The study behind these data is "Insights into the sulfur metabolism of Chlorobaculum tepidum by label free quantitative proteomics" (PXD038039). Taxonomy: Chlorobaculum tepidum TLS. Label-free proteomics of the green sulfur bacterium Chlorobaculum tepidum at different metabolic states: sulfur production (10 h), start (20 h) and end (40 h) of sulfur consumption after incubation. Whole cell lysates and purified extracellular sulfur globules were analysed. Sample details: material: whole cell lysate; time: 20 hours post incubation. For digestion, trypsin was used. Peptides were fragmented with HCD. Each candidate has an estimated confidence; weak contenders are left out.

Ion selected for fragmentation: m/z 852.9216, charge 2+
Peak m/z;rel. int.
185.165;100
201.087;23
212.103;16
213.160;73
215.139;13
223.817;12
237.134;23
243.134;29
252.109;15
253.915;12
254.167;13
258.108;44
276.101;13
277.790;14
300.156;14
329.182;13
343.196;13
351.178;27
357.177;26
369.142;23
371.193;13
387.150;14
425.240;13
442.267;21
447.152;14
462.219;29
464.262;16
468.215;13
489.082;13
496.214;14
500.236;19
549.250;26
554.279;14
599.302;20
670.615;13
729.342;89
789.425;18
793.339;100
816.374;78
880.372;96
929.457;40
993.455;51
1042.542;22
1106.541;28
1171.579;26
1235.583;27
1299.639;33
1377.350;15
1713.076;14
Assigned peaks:
a2	185.165
int(AE)	201.087
b2	213.160
int(LE-CO)	215.139
int(LE)	243.134
int(EGA)	258.108
int(LEG)	300.156
y3-H2O	329.182
int(LEGA)	371.193
int(EGAE)	387.150
int(PM(ox)SD)	447.152
y4	462.219
y5	549.250
b6	599.302
y7-CH4SO	729.342
y7	793.339
y8-CH4SO	816.374
y8	880.372
y9-CH4SO	929.457
y9	993.455
y10-CH4SO	1042.542
y10	1106.541
y11-CH4SO	1171.579
y11	1235.583
y13-CH4SO	1299.639
Sequence: VLEGAELLSPM(ox)SDAEK
How sure: 0.99
PTMs: oxidation on M11
Monoisotopic mass: 1703.8288 Da
Precursor error: -0.1 ppm
Matched intensity: 72%
Bond coverage: 8 of 15
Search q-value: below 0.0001
Protein match: Chlorosome envelope protein X (csmX, Q8KEN5)
Precursor neutral mass: 1703.829 Da